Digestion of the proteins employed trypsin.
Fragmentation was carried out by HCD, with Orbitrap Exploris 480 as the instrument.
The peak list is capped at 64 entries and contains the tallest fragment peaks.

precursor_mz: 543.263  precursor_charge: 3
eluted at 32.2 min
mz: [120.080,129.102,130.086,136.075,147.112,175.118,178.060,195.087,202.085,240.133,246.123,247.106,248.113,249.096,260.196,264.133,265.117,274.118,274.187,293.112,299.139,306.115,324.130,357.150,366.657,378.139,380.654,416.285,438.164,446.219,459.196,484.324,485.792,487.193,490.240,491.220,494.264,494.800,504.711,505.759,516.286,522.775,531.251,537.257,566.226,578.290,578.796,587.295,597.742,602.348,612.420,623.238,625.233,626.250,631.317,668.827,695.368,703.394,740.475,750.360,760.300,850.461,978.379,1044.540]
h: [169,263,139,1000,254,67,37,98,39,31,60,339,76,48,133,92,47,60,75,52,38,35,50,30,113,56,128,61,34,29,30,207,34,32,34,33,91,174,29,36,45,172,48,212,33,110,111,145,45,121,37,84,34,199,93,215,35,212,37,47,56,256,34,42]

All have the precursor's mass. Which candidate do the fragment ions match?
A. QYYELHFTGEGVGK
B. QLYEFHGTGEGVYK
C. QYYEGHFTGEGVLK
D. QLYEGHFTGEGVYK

Answer: C (QYYEGHFTGEGVLK).

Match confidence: 0.99
Peak annotations:
y1: 147.11
y2: 260.20
y4: 416.29
y6: 602.35
y7: 703.39
y8: 850.46
y9++: 494.26
y10: 1044.54
y10++: 522.78
y11++: 587.30
y12++: 668.83
y12+++: 446.22
y13++: 750.36
y1-H2O: 129.10
y1-NH3: 130.09
y11-H2O++: 578.29
b2-H2O: 274.12
b3-NH3: 438.16
b4-H2O: 566.23
b5-H2O: 623.24
b6-H2O: 760.30
b6-H2O++: 380.65
b8-H2O++: 504.71
b10-H2O++: 597.74
b11-H2O++: 626.25
a2: 264.13
prec-H2O+++: 537.26
internal-GH: 195.09
internal-YE-CO: 265.12
internal-YE: 293.11
internal-EGH: 324.13
internal-YEGH: 487.19
F immonium: 120.08
Y immonium: 136.08
y11-H2O++ isotope: 578.80